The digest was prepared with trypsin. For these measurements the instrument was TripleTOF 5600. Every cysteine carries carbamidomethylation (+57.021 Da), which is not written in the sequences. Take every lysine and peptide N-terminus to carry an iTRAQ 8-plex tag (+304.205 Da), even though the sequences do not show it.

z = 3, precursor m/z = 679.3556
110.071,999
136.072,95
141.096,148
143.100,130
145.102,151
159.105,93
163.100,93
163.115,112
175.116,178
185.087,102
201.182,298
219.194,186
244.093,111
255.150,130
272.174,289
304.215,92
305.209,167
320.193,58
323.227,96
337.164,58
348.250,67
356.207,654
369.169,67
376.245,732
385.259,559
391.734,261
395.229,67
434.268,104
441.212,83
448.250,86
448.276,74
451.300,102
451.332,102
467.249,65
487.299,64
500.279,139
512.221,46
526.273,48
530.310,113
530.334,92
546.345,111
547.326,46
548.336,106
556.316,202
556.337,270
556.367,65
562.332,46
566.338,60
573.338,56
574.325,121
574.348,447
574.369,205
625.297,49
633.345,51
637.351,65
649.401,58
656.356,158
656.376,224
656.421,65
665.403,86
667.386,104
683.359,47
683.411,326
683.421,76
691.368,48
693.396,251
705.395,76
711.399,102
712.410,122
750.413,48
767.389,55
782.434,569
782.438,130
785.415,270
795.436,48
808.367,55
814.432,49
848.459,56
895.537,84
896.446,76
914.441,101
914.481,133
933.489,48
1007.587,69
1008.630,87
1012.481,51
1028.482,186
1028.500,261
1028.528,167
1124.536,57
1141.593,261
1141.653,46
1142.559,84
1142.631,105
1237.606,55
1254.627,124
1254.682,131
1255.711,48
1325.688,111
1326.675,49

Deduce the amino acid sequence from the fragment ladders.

The precursor at m/z 679.3556 with charge 3+ has a neutral mass of 2035.045 Da.

y-ion ladder, read starting at the C-terminus, from H2O plus a proton (19.018):
y1 175.116: +156.098 = R
y2 272.174: +97.058 = P
y3 385.259: +113.085 = L/I
y4 500.279: +115.020 = D
y? 656.376: +156.097 = a gap that may be R, or G + V (this step gives no order)
y? 785.415: +129.039 = E
y? 914.441: +129.026 = E
y? 1028.500: +114.059 = N
y? 1141.593: +113.093 = L/I
y? 1254.682: +113.089 = L/I
Delta mass, final y ion to intact peptide (MH+): 781.37 = a gap, not read here

b-ion series, N-terminus onward, starting at 1.007 (a proton):
b1 376.245: +375.238 = A with the terminal +304.21
b3 574.348: +198.103 = a gap that may be P + T (this step gives no order)
b4 711.399: +137.051 = H
b5 782.438: +71.039 = A
b6 895.537: +113.099 = L/I
b7 1008.630: +113.093 = L/I

From these steps alone: A{198.103}HALLNEE{156.097}DLPR. Read L as L or I.

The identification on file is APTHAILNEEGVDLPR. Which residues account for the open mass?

- PT: calculated 198.100, observed 198.103
- GV: calculated 156.090, observed 156.097
Calculated mass 2035.101 Da; observed 2035.045 Da.

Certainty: 99%
What each peak is:
- 175.116: y1
- 272.174: y2
- 385.259: y3
- 500.279: y4
- 656.376: y6
- 785.415: y7
- 914.441: y8
- 1028.500: y9
- 1141.593: y10
- 1254.682: y11
- 1325.688: y12
- 782.434: y14++
- 376.245: b1
- 574.348: b3
- 711.399: b4
- 356.207: b4++
- 782.438: b5
- 391.734: b5++
- 895.537: b6
- 448.276: b6++
- 1008.630: b7
- 255.150: y2-NH3
- 767.389: y7-H2O
- 896.446: y8-H2O
- 1124.536: y10-NH3
- 1237.606: y11-NH3
- 556.337: b3-H2O
- 693.396: b4-H2O
- 348.250: a1
- 546.345: a3
- 683.411: a4
- 244.093: internal-NE
- 110.071: imm H
- 305.209: cleaved tag
- 1326.675: y12 iso1